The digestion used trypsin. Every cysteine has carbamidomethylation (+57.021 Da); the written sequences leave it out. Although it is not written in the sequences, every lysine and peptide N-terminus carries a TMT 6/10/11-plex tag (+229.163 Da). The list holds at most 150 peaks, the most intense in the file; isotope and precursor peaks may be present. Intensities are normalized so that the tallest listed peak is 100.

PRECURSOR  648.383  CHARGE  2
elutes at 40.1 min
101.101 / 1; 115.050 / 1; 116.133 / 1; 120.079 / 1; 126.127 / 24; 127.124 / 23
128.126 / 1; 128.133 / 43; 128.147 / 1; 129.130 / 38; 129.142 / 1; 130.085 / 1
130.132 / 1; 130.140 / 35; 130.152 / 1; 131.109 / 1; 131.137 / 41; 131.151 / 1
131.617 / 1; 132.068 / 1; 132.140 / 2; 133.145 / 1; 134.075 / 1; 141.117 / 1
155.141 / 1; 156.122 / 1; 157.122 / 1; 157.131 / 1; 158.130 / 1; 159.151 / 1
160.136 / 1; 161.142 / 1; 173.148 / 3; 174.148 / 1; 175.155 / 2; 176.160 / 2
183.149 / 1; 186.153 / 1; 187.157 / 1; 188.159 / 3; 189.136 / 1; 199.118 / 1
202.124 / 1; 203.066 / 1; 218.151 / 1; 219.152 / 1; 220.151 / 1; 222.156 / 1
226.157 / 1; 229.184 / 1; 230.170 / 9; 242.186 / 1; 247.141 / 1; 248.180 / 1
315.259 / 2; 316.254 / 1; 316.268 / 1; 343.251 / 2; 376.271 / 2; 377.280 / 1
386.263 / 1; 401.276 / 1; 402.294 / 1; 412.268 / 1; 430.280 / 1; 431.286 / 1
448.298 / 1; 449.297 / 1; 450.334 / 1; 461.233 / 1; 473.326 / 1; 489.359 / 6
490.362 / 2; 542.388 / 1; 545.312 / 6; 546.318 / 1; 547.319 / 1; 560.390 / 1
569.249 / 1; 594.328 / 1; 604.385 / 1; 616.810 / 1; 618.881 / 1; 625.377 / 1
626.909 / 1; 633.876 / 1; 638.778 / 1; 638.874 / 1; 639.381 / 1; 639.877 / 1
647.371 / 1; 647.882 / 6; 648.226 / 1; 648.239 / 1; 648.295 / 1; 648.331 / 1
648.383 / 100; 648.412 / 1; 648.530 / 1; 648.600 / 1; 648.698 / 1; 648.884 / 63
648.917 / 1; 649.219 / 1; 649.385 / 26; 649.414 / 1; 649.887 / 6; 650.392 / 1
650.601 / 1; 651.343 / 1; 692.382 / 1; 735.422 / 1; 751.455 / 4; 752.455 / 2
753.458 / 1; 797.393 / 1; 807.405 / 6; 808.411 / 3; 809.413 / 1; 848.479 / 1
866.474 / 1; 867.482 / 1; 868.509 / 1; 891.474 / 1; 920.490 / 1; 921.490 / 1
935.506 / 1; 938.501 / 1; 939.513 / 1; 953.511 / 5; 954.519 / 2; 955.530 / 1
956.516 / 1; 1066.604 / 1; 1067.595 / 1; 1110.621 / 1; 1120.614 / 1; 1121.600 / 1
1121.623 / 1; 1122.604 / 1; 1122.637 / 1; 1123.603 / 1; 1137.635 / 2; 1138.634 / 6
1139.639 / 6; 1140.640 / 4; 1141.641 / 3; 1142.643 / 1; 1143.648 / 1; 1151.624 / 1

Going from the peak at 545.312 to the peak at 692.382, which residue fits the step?
The residue matching the gap of 147.070 is phenylalanine (F), residue mass 147.068.

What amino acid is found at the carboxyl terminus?
K (lysine).

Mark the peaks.
120.079: immonium F, 126.127: tag reporter, 127.124: tag reporter, 128.126: tag reporter, 128.133: tag reporter, 129.130: tag reporter, 129.142: tag reporter, 130.132: tag reporter, 130.140: tag reporter, 131.137: tag reporter, 131.151: tag reporter, 203.066: int(SD), 230.170: whole tag, 315.259: a1, 343.251: b1, 376.271: y1, 402.294: a2, 412.268: b2-H2O, 430.280: b2, 489.359: y2, 490.362: y2 isotope, 545.312: b3, 546.318: b3 isotope, 547.319: b3 2nd isotope, 604.385: y3, 639.381: precursor-H2O++, 639.877: precursor-H2O++ isotope, 648.383: precursor++, 692.382: b4, 751.455: y4, 752.455: y4 isotope, 753.458: y4 2nd isotope, 807.405: b5, 808.411: b5 isotope, 809.413: b5 2nd isotope, 848.479: y5-H2O, 866.474: y5, 867.482: y5 isotope, 920.490: b6, 921.490: b6 isotope, 935.506: y6-H2O, 953.511: y6, 954.519: y6 isotope, 955.530: y6 2nd isotope

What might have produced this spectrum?
ISDFDLK (very strong)

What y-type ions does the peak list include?
y1, y2, y3, y4, y5 and y6.